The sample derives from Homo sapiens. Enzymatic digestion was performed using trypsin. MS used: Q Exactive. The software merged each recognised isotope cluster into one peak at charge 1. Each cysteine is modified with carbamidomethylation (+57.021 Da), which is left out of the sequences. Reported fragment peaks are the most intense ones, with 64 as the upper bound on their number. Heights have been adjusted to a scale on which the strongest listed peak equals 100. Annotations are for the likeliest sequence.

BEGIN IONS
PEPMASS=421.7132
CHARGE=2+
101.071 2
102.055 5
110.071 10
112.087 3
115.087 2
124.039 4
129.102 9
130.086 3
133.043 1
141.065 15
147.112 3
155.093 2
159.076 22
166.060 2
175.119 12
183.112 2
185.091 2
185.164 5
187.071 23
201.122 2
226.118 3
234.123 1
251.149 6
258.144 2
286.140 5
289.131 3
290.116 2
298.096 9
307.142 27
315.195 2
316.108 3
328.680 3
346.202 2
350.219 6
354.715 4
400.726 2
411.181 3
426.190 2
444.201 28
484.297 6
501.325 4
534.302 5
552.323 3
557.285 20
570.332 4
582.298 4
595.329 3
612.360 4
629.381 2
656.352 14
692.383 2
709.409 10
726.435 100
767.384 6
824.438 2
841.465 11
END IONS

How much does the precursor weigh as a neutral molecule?
From (m/z − 1.00728) × 2 we get 841.412 Da.

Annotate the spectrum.
147.112 (y1), 307.142 (y2), 444.201 (y3), 557.285 (y4), 656.352 (y5), 328.680 (y5^2), 187.071 (b2), 286.140 (b3), 129.102 (y1-18), 130.086 (y1-17), 289.131 (y2-18), 290.116 (y2-17), 426.190 (y3-18), 767.384 (y6-18), 159.076 (a2), 258.144 (a3), 350.219 (internal VIH), 411.181 (internal IHC), 102.055 (immonium E), 110.071 (immonium H), 133.043 (immonium C(cam))

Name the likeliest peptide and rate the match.
1) GEVIHCK: secure, 99%